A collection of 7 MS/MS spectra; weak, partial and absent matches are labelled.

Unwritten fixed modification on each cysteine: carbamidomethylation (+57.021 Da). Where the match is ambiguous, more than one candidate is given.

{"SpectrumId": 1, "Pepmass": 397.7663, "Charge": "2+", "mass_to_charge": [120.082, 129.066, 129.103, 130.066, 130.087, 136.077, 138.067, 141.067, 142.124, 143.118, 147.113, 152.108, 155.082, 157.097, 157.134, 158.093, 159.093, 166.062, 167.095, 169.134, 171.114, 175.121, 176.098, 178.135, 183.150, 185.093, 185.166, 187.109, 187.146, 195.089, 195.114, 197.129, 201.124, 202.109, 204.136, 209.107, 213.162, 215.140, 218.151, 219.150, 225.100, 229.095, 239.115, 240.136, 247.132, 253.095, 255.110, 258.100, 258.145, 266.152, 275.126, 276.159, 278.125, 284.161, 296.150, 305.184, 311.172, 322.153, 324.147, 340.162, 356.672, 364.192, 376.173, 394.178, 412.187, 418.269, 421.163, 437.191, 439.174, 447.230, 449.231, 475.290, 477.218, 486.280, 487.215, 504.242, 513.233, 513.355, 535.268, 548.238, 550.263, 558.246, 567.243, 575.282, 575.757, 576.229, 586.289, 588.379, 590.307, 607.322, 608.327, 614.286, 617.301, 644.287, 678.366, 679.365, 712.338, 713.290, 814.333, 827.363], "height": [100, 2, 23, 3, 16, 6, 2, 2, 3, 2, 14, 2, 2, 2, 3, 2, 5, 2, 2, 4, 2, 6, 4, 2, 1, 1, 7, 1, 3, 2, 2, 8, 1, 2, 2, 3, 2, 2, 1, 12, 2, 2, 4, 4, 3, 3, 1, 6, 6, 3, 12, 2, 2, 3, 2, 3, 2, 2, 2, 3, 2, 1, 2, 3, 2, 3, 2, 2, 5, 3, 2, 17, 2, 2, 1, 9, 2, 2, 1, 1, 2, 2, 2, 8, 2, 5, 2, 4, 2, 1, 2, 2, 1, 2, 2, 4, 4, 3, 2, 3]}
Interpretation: no reliable match

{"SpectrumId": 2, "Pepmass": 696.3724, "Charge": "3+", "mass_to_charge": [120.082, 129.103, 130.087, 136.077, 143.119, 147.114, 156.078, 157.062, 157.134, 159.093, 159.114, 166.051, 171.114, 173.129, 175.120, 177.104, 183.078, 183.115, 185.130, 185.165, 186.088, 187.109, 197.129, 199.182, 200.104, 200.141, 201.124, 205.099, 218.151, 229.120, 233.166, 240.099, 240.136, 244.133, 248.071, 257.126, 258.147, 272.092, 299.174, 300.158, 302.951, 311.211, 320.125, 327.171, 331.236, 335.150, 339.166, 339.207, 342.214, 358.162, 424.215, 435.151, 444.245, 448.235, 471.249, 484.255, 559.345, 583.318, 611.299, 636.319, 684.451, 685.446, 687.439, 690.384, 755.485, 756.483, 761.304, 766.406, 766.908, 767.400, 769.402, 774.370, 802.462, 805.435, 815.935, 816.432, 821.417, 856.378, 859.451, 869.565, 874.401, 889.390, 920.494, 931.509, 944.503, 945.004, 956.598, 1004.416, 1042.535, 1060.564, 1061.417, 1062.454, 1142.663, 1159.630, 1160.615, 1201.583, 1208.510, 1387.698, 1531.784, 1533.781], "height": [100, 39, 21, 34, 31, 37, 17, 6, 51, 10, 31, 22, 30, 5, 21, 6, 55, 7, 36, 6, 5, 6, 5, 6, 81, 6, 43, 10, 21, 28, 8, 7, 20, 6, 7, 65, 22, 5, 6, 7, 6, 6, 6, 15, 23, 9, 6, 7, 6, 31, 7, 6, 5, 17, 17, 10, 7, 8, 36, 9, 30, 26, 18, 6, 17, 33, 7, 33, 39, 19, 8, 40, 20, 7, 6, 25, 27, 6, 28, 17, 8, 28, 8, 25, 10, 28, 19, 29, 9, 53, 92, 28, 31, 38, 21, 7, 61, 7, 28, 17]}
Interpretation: no peptide assigned

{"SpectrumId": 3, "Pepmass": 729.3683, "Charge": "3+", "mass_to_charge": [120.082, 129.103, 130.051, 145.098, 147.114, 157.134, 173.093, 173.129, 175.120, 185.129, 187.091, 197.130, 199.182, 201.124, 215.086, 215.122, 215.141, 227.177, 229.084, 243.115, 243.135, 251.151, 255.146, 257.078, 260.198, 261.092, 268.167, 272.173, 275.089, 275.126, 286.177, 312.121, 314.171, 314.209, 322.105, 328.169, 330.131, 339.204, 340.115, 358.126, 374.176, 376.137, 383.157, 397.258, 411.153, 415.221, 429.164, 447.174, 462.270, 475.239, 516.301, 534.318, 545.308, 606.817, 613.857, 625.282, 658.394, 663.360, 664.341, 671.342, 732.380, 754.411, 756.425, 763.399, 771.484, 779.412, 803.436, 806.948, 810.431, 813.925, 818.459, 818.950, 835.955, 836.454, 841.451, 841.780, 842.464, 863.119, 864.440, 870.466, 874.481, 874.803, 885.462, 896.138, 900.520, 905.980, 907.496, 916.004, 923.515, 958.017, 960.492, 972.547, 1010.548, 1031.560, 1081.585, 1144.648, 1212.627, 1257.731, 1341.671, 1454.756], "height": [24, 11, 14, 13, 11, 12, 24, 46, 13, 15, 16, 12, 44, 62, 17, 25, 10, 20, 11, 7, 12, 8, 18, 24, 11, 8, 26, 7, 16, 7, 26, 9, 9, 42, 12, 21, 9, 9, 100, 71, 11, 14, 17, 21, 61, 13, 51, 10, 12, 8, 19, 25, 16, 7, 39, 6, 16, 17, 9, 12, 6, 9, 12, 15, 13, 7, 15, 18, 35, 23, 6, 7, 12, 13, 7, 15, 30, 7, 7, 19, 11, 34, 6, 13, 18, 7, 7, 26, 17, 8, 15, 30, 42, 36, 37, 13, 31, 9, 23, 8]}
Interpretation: unidentified

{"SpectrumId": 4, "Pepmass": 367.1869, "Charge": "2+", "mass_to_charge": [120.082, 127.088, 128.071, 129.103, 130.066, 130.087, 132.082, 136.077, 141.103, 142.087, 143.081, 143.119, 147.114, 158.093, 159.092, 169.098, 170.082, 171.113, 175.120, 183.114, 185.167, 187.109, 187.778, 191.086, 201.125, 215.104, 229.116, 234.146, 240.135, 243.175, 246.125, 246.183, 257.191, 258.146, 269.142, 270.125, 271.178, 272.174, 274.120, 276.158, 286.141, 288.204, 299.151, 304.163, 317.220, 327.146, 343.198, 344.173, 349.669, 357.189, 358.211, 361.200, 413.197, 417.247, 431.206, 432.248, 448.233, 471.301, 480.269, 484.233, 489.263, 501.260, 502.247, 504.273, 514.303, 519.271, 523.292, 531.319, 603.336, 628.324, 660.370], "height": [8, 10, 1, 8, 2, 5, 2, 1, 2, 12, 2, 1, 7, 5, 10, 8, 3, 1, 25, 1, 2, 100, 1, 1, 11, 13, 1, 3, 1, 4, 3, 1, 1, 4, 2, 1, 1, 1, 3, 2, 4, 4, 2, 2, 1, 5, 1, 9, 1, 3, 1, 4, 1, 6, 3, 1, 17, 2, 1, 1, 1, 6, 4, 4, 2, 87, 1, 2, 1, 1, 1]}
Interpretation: not identified

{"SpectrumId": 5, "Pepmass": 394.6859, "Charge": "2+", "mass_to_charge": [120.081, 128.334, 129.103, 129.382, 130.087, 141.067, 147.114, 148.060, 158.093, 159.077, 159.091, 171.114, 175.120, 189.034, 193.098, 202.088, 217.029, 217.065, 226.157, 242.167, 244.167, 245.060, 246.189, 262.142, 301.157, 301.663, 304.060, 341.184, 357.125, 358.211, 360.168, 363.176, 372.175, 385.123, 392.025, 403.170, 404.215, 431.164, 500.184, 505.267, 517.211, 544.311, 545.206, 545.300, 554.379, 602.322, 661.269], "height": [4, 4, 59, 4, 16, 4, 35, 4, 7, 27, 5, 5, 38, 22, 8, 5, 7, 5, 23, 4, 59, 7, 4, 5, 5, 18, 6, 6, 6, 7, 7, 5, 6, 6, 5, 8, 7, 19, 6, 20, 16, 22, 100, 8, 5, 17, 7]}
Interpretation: no peptide assigned

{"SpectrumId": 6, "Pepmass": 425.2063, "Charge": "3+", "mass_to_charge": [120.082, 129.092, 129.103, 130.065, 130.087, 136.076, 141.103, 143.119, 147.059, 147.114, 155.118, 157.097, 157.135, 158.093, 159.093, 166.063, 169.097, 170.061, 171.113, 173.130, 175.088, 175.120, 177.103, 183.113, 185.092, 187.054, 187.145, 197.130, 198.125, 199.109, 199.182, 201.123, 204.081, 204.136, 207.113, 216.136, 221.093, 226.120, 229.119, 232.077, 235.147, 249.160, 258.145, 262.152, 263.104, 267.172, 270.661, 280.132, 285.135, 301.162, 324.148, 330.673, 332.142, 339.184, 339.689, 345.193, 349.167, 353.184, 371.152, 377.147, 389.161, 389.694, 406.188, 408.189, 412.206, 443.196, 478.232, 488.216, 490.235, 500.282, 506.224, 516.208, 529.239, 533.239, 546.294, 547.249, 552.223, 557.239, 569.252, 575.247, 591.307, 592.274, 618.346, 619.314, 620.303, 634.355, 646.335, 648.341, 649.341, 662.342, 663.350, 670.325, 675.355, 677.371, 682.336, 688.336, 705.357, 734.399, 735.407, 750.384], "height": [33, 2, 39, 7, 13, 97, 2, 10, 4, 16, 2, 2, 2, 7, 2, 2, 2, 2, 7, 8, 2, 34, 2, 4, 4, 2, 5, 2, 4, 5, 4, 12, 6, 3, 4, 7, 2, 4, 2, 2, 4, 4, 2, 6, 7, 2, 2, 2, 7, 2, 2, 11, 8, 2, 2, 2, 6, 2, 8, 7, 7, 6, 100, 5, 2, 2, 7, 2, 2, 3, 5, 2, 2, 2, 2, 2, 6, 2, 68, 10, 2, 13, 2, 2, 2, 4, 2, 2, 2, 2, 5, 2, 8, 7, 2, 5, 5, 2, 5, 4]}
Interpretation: unknown

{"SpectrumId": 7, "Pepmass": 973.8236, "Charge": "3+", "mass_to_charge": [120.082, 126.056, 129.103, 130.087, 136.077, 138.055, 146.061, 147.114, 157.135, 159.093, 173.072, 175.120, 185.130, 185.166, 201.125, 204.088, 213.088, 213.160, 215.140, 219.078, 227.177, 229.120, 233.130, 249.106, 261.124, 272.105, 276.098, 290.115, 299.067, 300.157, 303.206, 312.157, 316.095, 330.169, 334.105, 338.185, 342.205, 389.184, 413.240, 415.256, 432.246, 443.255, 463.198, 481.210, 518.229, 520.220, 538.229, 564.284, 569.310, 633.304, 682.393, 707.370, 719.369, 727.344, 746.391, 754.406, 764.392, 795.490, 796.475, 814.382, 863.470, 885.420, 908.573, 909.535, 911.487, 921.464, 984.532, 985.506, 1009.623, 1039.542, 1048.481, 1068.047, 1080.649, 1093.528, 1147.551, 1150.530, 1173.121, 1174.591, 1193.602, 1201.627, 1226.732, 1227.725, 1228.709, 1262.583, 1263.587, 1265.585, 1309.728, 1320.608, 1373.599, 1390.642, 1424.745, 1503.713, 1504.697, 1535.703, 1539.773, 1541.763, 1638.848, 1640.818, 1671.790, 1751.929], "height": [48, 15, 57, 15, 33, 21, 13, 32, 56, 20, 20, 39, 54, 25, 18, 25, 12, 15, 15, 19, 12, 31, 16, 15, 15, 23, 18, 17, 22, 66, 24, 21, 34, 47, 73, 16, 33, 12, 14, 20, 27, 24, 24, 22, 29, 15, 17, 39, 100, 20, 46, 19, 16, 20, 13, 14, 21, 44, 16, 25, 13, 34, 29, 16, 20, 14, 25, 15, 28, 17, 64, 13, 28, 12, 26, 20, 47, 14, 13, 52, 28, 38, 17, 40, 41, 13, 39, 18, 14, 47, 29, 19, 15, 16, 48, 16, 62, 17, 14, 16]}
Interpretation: none found

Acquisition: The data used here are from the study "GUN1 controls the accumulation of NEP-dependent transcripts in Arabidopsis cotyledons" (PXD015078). Organism of origin: Arabidopsis thaliana. Enzyme used for proteolysis: trypsin. The spectra were recorded on Q Exactive.